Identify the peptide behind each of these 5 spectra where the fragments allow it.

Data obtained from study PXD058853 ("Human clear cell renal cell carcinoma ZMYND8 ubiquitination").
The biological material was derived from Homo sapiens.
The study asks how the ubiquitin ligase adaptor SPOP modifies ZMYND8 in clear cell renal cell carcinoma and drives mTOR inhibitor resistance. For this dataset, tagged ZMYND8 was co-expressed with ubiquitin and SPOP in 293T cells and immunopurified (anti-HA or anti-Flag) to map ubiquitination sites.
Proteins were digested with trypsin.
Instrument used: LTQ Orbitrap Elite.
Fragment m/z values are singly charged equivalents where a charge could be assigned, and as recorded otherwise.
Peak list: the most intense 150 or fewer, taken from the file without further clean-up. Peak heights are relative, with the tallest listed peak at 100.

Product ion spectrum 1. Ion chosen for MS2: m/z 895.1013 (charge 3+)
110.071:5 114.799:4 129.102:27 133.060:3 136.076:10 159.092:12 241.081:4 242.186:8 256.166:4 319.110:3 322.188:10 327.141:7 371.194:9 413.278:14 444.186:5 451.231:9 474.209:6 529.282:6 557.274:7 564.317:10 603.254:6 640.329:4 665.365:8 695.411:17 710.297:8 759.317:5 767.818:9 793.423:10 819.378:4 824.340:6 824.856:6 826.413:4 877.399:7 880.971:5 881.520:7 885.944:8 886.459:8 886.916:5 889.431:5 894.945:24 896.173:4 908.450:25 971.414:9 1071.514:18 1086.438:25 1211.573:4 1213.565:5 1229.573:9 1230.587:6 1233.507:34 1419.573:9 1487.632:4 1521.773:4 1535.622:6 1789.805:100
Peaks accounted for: y7 (908.450); y8 (1071.514); imm W (159.092); imm Y (136.076); y4 (564.317); y6 (793.423); y2 (322.188); y10 (1229.573); y3 (451.231); b2 (242.186); y5 (665.365); b8 (881.520); p-NH3(3+) (889.431); y10-H2O (1211.573); int. PIQTEA (640.329)
First choice: IKPIQTEAWEEEGTYDQTLEFR, highly likely
Matched intensity: 26% | Cleavages seen: 10 of 21 | Protein's organism: Homo sapiens

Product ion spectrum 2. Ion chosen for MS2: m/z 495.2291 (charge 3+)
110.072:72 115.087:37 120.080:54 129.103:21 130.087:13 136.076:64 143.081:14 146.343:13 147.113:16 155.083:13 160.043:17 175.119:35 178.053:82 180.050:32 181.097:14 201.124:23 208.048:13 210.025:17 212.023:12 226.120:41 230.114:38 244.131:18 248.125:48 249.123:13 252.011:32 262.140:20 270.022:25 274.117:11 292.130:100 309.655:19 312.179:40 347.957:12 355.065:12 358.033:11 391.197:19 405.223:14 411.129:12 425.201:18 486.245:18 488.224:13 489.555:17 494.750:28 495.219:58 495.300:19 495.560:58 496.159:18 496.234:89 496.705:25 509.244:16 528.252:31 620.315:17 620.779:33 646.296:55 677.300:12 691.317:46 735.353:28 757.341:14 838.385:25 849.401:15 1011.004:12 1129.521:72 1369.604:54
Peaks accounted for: imm H (110.072); y9 (1129.521); imm Y (136.076); b6 (646.296); y11-NH3 (1369.604); imm F (120.080); y5 (691.317); b2 (226.120); y2 (312.179); y1 (175.119); y10-H2O(2+) (620.779); y4 (528.252); y6 (838.385); p-NH3(3+) (489.555); b5 (509.244); y7(2+) (488.224); int. PG (155.083)
First choice: PQEPGHFYSEHR, almost certain
Matched intensity: 37% | Cleavages seen: 8 of 11 | Protein's organism: Homo sapiens

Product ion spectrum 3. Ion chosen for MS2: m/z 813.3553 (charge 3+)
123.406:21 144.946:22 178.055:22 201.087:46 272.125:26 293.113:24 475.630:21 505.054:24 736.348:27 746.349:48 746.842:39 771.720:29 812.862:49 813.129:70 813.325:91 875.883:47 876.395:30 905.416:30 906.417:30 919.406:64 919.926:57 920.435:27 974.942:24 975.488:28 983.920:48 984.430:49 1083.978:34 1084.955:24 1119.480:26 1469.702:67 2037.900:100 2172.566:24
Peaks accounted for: y22 (2037.900); y20(2+) (919.406); y21(2+)+i (984.430); y21(2+) (983.920); y16(2+) (746.349); y19(2+) (875.883); b2 (201.087); y23(2+) (1083.978); y10 (975.488); b3 (272.125); y24(2+) (1119.480); y21-H2O(2+) (974.942)
First choice: EAAEAESGMAPGGPGEGDGSLVNASR with a sodium ion in place of a proton (+21.982 Da); the site is not settled, about even

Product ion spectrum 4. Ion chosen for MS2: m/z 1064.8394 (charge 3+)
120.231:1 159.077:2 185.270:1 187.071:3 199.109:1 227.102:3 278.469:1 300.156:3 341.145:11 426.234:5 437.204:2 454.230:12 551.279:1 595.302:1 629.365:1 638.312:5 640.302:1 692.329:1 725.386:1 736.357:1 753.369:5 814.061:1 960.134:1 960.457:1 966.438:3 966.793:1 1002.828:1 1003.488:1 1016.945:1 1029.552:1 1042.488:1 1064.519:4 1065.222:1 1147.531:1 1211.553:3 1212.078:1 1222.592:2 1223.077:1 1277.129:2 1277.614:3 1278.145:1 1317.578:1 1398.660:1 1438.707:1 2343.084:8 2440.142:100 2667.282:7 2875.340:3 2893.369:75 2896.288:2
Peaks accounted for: b22 (2440.142); y25 (2893.369); int. IPEN (454.230); int. PEN (341.145); y20 (2343.084); y23 (2667.282); b7 (753.369); y5 (638.312); y25-H2O (2875.340); int. PE (227.102); b2 (187.071); b3 (300.156); y21-H2O(2+) (1211.553); y22(2+) (1277.129); a2 (159.077); int. PE-CO (199.109); b22-NH3(2+) (1212.078); b6 (640.302); int. PENLP (551.279); y24(2+) (1398.660); b18-H2O(2+) (960.457); a7 (725.386); y11(2+) (692.329); b21-H2O(2+) (1147.531); b7-NH3 (736.357)
First choice: DAIPENLPPLTADFAEDKDVC(+57.02)KN(+0.98)YQEAK, more likely than not

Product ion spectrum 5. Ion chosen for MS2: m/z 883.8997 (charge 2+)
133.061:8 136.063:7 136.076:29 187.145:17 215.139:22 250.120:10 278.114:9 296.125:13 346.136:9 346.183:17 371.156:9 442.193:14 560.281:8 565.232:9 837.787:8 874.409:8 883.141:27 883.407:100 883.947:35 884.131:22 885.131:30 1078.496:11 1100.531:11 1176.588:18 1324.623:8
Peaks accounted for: imm Y (136.076); b2 (215.139); b3 (346.183); a2 (187.145); int. PSQE (442.193); y2 (296.125); b10 (1100.531); y2-H2O (278.114); b5 (560.281); y1 (133.061)
First choice: TLMVDPSQEVQENYN, highly likely
Matched intensity: 32% | Cleavages seen: 6 of 14 | Protein's organism: Homo sapiens